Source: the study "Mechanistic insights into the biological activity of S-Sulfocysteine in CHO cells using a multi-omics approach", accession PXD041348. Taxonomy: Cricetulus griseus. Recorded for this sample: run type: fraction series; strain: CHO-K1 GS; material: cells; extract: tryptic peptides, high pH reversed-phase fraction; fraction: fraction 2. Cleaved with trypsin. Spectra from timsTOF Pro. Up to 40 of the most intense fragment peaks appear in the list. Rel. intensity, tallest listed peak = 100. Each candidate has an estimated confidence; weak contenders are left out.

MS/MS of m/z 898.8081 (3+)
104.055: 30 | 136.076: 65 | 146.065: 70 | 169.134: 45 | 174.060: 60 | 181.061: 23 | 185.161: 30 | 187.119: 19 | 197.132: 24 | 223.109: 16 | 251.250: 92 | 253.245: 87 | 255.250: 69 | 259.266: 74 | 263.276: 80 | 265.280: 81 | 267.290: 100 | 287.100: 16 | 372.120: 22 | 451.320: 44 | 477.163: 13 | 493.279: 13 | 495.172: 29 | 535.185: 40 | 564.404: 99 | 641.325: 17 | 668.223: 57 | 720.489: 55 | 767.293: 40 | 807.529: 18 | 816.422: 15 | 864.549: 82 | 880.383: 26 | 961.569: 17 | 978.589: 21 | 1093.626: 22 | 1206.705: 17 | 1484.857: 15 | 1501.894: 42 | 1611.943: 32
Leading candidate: (ac)-MESYDVIANQPVVIDNGSGVIK(tmtpro)
Confidence: almost certain, 99%
Modifications: acetylation on the N-terminus and a TMTpro tag on K22
Formula: C112[13C]7H193N27[15N]2O39S
Calculated mass: 2693.3907 Da
Precursor mass error: +4.4 ppm
Matched intensity: 53%
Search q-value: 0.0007
Species: Cricetulus griseus
Neutral mass: 2693.402 Da
Assignments:
104.055: 30 "imm(M)" | 136.076: 65 "imm(Y)" | 146.065: 70 "a1" | 169.134: 45 "?" | 174.060: 60 "b1" | 181.061: 23 "?" | 185.161: 30 "?" | 187.119: 19 "?" | 197.132: 24 "?" | 223.109: 16 "?" | 251.250: 92 "?" | 253.245: 87 "?" | 255.250: 69 "?" | 259.266: 74 "?" | 263.276: 80 "?" | 265.280: 81 "?" | 267.290: 100 "?" | 287.100: 16 "int. DNG" | 372.120: 22 "b3-H2O" | 451.320: 44 "y1" | 477.163: 13 "?" | 493.279: 13 "?" | 495.172: 29 "int. ESYD" | 535.185: 40 "b4-H2O" | 564.404: 99 "y2" | 641.325: 17 "?" | 668.223: 57 "b5" | 720.489: 55 "y4" | 767.293: 40 "b6" | 807.529: 18 "y5" | 816.422: 15 "?" | 864.549: 82 "y6" | 880.383: 26 "b7" | 961.569: 17 "y7-NH3" | 978.589: 21 "y7" | 1093.626: 22 "y8" | 1206.705: 17 "y9" | 1484.857: 15 "y12-NH3" | 1501.894: 42 "y12" | 1611.943: 32 "y13-H2O"